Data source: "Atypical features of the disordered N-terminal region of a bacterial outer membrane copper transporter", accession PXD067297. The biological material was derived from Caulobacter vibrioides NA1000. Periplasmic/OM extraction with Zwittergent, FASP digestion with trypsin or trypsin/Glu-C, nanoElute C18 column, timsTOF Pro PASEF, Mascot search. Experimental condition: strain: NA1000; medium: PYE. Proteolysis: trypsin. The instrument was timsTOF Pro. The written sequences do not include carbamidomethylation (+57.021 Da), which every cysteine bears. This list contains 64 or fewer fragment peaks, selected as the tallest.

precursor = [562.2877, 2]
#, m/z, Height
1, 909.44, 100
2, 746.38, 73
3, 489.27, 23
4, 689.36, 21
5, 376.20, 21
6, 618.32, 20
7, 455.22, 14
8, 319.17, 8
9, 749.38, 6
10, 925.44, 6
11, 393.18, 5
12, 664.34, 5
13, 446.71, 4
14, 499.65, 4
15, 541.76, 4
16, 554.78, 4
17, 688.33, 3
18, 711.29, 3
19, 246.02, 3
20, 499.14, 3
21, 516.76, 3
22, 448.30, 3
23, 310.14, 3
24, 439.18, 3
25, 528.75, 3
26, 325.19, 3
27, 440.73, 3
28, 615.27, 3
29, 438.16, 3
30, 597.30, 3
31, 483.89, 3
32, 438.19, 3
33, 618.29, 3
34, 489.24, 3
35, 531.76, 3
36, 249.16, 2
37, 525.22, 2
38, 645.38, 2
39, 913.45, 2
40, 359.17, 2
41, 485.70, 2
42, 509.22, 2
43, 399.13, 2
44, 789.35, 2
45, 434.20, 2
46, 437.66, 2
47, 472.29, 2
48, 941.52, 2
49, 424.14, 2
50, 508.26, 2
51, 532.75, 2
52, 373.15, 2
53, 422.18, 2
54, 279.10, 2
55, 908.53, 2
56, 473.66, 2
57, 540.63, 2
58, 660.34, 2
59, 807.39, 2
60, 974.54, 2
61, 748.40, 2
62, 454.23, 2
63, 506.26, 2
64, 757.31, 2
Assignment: TLYGAELGGSR, 99%
Modified residues: none; Chemical formula: C48H78N14O17; Calculated mass: 1122.5669 Da; Precursor error: -5.4 ppm; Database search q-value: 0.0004; From protein: TonB-dependent receptor (CCNA_03248, A0A0H3CB68); Location: 536-546; Peptide ends: one end was not made by the enzyme
Ions assigned:
909.44	y9
746.38	y8
489.27	y5
689.36	y7
376.20	y4
618.32	y6
455.22	y9++
319.17	y3
446.71	y9-NH3++
359.17	y4-NH3
506.26	b5